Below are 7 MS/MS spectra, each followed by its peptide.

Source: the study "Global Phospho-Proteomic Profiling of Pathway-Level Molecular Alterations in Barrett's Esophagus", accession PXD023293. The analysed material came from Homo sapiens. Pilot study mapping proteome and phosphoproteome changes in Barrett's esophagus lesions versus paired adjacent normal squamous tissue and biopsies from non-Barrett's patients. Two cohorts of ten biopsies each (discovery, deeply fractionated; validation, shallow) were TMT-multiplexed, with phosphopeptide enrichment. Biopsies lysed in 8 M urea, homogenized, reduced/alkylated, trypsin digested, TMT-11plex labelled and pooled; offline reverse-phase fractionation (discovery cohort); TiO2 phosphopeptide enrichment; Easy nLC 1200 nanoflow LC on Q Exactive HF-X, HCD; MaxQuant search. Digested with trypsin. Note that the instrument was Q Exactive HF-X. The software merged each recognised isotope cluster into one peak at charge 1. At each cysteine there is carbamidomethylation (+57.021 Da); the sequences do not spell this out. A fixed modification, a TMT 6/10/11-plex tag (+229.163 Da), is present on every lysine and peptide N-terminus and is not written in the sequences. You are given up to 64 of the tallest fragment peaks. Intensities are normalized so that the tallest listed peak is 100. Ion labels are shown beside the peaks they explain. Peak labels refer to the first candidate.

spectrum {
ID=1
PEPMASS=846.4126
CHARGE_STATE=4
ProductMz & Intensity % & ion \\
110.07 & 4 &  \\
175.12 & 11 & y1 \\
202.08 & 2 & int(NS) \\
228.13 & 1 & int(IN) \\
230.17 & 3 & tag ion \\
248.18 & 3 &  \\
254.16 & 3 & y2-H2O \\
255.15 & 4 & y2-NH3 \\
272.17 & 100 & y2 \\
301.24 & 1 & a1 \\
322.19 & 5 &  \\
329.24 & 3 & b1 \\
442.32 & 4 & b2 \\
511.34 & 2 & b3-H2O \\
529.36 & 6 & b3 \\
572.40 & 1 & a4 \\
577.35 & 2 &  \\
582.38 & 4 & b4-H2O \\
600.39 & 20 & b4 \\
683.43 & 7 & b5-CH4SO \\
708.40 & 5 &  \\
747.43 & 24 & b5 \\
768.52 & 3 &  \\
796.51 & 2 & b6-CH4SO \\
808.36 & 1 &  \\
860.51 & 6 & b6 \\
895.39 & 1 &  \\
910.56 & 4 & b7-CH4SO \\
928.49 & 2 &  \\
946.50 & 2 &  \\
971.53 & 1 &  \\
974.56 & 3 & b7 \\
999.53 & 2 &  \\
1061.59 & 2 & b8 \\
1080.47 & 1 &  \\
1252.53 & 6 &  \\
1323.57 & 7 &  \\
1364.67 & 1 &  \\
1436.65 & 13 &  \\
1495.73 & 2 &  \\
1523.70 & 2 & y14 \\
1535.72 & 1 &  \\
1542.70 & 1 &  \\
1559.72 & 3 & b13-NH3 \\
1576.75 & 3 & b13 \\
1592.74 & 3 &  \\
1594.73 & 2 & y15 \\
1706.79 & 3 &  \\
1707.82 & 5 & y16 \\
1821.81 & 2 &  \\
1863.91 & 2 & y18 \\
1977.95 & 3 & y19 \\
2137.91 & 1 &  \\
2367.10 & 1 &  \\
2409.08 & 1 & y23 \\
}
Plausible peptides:
1. VLSAM[+15.9949]INSNDDNGVLAGNWSGTYTGGRDPR 0.99
Formula: C139[13C]4H225N42[15N]O50S; Bond coverage: 16 of 29

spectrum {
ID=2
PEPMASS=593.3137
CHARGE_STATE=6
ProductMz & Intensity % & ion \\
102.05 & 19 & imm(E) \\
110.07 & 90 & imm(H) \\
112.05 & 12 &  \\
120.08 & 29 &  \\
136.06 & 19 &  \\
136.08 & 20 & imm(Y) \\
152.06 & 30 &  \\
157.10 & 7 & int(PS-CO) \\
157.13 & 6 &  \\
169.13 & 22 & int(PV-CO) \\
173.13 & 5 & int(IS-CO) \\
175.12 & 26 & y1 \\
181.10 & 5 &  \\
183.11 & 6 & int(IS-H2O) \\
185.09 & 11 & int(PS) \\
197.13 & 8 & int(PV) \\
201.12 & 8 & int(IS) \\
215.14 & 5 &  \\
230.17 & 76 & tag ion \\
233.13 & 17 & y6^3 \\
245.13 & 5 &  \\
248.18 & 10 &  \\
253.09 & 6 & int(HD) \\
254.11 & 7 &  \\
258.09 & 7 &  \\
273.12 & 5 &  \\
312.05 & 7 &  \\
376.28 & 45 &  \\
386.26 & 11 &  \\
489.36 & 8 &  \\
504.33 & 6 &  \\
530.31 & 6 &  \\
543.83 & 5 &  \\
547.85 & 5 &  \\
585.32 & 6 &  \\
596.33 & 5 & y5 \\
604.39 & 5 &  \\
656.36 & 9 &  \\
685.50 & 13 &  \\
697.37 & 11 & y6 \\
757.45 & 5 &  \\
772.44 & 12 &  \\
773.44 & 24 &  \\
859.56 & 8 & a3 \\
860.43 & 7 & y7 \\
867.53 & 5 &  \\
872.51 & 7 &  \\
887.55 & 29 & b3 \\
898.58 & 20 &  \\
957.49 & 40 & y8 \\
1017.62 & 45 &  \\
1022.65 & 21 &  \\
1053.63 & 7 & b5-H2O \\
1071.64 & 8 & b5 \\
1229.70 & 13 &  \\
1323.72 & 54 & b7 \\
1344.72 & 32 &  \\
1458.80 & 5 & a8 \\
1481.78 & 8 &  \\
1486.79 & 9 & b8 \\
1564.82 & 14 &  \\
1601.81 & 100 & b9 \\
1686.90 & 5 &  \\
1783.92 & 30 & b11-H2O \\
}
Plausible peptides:
1. YKHPSHDYDISLAELSSPVPYTNAVHR 0.90
Formula: C155[13C]8H246N40[15N]2O47; Bond coverage: 10 of 26

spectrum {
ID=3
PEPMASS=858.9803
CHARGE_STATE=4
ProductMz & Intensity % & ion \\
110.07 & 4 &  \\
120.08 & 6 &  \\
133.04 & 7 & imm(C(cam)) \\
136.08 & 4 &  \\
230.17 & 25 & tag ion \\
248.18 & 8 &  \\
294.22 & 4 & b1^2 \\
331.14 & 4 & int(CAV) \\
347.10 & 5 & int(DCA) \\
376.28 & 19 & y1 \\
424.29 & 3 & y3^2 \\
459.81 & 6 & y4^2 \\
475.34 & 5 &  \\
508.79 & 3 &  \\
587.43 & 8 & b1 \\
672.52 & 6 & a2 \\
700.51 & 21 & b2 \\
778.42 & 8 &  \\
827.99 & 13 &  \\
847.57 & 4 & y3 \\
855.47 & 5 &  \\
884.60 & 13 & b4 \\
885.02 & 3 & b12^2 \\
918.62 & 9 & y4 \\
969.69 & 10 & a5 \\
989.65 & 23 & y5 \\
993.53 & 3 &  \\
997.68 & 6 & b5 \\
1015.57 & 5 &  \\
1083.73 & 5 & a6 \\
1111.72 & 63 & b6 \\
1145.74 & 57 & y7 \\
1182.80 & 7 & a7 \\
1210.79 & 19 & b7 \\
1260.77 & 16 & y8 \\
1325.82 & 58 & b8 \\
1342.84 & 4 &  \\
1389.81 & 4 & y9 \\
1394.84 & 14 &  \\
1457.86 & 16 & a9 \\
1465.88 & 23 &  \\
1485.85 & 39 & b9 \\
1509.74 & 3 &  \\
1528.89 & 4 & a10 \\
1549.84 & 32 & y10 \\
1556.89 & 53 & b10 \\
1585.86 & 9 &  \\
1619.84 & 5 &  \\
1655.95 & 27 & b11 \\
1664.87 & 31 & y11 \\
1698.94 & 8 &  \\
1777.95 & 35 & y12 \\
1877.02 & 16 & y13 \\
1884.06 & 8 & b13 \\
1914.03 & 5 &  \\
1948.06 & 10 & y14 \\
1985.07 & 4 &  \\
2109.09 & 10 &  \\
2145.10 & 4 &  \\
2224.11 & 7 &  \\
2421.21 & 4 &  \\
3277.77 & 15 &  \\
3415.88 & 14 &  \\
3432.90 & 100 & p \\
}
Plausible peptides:
1. KIPSLNVDCAVLDCEDGVAANKK 0.99
Formula: C137[13C]16H258N34[15N]4O45S2; Bond coverage: 19 of 22

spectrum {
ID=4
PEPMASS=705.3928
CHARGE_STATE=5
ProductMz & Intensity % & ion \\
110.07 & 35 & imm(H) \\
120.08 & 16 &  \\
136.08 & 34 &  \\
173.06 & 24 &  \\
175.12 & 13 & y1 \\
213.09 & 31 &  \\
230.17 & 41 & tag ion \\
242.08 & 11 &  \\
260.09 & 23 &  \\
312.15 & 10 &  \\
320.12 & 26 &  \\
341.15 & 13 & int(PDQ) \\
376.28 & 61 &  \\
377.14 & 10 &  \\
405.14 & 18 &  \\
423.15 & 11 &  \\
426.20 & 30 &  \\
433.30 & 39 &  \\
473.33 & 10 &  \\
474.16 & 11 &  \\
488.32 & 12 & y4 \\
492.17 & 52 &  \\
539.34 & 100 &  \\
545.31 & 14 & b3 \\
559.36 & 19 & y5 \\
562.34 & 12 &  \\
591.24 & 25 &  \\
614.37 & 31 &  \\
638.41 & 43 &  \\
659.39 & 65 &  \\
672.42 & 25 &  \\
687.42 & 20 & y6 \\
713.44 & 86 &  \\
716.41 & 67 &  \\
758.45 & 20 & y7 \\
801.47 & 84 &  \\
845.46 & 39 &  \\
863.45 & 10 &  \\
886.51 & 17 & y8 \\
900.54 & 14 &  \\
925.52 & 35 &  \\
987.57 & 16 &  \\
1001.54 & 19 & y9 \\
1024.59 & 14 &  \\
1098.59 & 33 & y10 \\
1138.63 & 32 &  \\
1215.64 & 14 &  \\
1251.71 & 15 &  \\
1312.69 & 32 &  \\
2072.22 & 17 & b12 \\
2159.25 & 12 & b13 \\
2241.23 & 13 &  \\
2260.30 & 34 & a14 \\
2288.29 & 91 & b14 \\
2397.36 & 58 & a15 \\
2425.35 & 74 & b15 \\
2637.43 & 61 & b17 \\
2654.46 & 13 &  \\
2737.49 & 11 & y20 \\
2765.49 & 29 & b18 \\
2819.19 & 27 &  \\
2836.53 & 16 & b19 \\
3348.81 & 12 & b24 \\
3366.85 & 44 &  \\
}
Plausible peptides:
1. LSDLQKEAEKLESEHPDQAQAILSR 0.99
Formula: C144[13C]12H259N38[15N]3O50; Bond coverage: 13 of 24

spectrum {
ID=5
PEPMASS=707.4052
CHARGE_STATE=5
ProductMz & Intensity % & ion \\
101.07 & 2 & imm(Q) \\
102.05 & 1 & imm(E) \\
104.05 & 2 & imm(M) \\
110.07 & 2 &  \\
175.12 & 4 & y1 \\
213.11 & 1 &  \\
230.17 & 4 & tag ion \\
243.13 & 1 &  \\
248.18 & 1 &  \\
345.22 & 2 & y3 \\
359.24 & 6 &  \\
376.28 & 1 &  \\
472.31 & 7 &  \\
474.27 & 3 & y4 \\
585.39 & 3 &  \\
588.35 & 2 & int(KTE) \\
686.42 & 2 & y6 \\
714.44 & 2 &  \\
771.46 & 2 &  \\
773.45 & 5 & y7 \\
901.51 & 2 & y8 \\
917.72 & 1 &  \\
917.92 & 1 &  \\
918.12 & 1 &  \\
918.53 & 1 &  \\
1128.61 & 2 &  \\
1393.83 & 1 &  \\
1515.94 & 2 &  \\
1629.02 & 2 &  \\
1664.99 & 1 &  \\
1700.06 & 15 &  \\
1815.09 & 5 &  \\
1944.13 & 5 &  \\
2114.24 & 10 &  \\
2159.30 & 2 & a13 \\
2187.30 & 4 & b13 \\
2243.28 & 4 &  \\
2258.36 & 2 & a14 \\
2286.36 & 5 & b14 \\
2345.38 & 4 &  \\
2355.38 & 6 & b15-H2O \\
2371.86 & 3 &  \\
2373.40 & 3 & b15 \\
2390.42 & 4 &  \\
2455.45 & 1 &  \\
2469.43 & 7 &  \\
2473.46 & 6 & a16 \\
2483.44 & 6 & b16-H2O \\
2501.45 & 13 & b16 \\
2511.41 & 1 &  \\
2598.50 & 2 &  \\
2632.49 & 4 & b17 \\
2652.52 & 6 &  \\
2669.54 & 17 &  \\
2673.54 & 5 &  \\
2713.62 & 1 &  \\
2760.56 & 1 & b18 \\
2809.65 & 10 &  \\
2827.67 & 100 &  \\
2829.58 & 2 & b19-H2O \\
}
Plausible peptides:
1. VREELIDKKTESAVSQMQSVIELGR 0.90
Formula: C144[13C]12H269N38[15N]3O48S; Bond coverage: 10 of 24

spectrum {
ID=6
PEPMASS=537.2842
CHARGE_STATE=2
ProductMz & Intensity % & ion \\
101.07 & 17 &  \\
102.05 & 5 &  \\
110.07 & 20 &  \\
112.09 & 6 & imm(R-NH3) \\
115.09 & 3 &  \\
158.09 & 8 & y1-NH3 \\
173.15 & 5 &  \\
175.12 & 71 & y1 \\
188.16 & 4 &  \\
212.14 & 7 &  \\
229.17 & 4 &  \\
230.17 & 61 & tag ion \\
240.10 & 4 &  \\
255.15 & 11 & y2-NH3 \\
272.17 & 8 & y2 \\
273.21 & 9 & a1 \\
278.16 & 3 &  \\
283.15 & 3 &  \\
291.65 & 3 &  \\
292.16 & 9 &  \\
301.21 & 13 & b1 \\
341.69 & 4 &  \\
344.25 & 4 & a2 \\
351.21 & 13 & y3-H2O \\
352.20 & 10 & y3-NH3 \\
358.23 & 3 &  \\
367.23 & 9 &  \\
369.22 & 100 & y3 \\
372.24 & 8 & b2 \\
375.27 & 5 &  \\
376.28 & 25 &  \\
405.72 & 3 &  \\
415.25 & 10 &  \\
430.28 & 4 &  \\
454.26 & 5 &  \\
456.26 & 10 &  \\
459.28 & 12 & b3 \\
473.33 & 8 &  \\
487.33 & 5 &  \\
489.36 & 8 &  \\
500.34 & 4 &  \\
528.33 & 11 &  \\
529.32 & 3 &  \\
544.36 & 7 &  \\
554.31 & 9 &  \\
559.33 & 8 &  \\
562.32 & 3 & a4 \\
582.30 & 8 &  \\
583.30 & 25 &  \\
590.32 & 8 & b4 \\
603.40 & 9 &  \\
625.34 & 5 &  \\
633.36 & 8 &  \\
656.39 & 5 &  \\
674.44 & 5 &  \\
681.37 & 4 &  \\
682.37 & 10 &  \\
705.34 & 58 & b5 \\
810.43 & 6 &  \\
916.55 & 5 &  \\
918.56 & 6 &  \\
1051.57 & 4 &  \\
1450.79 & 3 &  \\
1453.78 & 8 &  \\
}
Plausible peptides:
1. AASMDPPR 0.99
Formula: C42[13C]4H77N12[15N]O14S; Bond coverage: 7 of 7

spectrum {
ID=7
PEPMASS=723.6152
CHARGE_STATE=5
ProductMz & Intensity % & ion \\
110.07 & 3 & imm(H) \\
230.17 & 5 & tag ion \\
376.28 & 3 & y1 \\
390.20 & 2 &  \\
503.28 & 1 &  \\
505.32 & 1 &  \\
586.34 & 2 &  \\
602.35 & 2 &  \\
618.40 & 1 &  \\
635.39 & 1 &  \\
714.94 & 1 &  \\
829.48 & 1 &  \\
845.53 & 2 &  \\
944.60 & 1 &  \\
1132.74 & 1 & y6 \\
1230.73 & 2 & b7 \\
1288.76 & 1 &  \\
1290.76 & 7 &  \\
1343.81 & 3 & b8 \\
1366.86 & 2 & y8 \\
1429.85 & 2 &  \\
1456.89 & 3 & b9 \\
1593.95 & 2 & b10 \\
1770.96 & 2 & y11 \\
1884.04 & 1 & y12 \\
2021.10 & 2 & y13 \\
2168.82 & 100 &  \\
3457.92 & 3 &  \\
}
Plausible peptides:
1. TSNKPLMIIHHLDECPHSQALKK 0.90
Formula: C149[13C]16H273N39[15N]4O42S2; Bond coverage: 9 of 22